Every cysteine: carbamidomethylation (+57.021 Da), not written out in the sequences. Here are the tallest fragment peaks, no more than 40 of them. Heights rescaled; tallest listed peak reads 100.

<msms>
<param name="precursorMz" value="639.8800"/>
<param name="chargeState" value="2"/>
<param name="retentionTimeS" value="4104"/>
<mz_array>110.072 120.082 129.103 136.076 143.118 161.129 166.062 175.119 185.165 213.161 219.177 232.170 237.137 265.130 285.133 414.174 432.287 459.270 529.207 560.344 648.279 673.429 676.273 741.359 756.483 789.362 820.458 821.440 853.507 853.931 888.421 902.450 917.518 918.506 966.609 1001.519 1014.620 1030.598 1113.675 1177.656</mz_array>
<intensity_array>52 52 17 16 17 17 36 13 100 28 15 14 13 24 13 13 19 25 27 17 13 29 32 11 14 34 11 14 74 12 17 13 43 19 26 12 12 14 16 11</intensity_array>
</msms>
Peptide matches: {"[Formyl]-HVLDTLIQLAK": "low, 40%"}
Measured neutral mass: 1277.745 Da
Identified fragments:
mz,ion
1014.62,y9
166.06,b1
265.13,b2
820.46,b7
129.10,y1-H2O
237.14,a2
110.07,immonium H

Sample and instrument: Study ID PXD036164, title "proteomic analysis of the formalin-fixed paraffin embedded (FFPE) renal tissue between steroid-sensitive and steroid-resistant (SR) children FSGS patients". This one is from Homo sapiens. The proteins underwent trypsin digestion. Which instrument and fragmentation? Q Exactive HF and HCD.